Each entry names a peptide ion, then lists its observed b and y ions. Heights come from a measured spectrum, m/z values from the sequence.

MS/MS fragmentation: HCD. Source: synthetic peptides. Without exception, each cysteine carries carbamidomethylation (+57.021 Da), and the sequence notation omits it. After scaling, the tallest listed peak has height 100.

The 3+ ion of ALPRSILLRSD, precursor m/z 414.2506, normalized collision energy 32
185.128:4 (b2)
221.077:2 (y2)
377.178:2 (y3)
480.285:2 (y8^2+)
490.262:8 (y4)
528.812:100 (y9^2+)
585.354:2 (y10^2+)
603.346:6 (y5)
638.398:1 (b6)
716.430:1 (y6)
803.462:8 (y7)

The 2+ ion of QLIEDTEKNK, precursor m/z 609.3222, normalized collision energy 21
147.113:11 (y1)
242.150:68 (b2)
261.156:20 (y2)
355.234:30 (b3)
389.251:20 (y3)
484.277:12 (b4)
488.751:24 (y8^2+)
518.293:4 (y4)
545.293:13 (y9^2+)
599.304:18 (b5)
619.341:31 (y5)
734.368:26 (y6)
829.394:12 (b7)
863.411:63 (y7)
957.489:4 (b8)
976.495:100 (y8)
1071.532:5 (b9)

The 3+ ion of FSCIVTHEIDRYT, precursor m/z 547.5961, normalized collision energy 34
235.108:33 (b2)
283.129:3 (y2)
395.138:10 (b3)
439.230:40 (y3)
467.225:94 (y7^2+)
517.749:61 (y8^2+)
554.257:27 (y4)
567.283:53 (y9^2+)
607.291:3 (b5)
623.825:40 (y10^2+)
667.341:55 (y5)
703.840:69 (y11^2+)
747.356:100 (y12^2+)
796.384:93 (y6)
933.442:74 (y7)
1034.490:99 (y8)
1133.559:56 (y9)
1246.643:12 (y10)

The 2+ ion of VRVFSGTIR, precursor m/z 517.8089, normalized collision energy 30
175.119:100 (y1)
256.177:18 (b2)
288.203:10 (y2)
374.211:5 (b7^2+)
446.272:6 (y4)
468.275:9 (y8^2+)
533.304:20 (y5)
589.346:9 (b5)
646.367:12 (b6)
680.373:38 (y6)
747.415:42 (b7)
779.441:71 (y7)
860.499:34 (b8)

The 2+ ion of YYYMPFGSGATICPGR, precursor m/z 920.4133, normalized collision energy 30
175.119:3 (y1)
327.134:65 (b2)
329.193:10 (y3)
489.224:10 (y4)
490.197:30 (b3)
602.308:4 (y5)
610.298:17 (y12^2+)
675.818:5 (y13^2+)
703.356:7 (y6)
774.393:4 (y7)
831.414:10 (y8)
918.446:8 (y9)
975.468:21 (y10)
1122.536:12 (y11)
1219.589:100 (y12)
1350.629:11 (y13)
1351.603:3 (b12)
1513.693:5 (y14)